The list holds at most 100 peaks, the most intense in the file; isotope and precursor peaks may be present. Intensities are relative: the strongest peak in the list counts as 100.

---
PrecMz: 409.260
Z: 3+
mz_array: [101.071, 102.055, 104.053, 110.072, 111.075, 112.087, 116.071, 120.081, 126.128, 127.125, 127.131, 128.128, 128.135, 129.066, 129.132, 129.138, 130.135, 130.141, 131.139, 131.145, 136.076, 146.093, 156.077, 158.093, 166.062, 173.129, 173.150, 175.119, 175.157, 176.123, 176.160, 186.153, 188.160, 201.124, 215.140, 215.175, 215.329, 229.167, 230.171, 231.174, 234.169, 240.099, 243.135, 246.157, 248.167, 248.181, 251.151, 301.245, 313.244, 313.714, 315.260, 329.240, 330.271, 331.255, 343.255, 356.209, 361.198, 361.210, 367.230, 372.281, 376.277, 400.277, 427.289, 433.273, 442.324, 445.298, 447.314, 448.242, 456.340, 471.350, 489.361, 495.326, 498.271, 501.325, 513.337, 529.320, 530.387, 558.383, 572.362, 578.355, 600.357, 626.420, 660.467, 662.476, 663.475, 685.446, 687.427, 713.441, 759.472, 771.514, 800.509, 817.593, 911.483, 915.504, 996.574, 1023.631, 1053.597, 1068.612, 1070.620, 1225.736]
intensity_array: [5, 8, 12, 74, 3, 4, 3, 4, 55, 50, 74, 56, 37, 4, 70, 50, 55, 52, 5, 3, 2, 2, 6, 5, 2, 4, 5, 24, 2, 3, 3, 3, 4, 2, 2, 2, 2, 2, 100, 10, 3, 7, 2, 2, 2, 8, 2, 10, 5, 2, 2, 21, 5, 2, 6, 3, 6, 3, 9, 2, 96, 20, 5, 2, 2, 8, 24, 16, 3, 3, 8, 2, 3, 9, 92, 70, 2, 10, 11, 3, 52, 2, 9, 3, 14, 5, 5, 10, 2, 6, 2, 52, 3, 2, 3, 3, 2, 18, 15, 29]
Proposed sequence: (+229.16)-VAEALHK(+229.16) (prob. 0.95)
Elemental formula: C50[13C]8H98N12[15N]2O14
Calculated mass: 1224.7596 Da
Intensity explained: 72%
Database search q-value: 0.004
From protein: Putative monooxygenase p33MONOX (KIAA1191, Q96A73)
Position in protein: 148-154
Organism: Homo sapiens
Neutral mass: 1224.758 Da
Assigned peaks:
- tag ion, 230.171
- y1, 376.277
- y2, 513.337
- imm. H, 110.072
- reporter ion, 127.131
- b3, 529.320
- reporter ion, 129.132
- reporter ion, 128.128
- reporter ion, 126.128
- reporter ion, 130.135
- reporter ion, 130.141
- b4, 600.357
- reporter ion, 127.125
- reporter ion, 129.138
- reporter ion, 128.135
- b1, 329.240
- b2, 400.277
- a4, 572.362
- b5, 713.441
- a1, 301.245
- tag ion M+1, 231.174
- a3, 501.325
- imm. E, 102.055
- a5, 685.446
- reporter ion, 131.139
- reporter ion, 131.145
- imm. H M+1, 111.075
- internal LH, 251.151
- y3, 626.420
- y3²⁺, 313.714
- y2-H2O, 495.326
- a2, 372.281

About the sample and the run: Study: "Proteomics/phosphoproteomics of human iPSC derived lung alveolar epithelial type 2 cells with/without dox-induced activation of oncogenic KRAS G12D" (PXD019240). Sample organism: Homo sapiens. Conditions of this sample: strain: iPSC line with NKX2-1 GFP and SFTPC tdTomato reporters; material: iPSC-derived alveolar epithelial type 2 cells; genotype: doxycycline-inducible KRAS G12D in AAVS1; extract: whole proteome; tmt mix: doxycycline vs vehicle. The proteins underwent trypsin digestion. The instrument used was Q Exactive HF-X. Processing: isotope clusters collapsed and converted to charge 1; other peaks left as measured.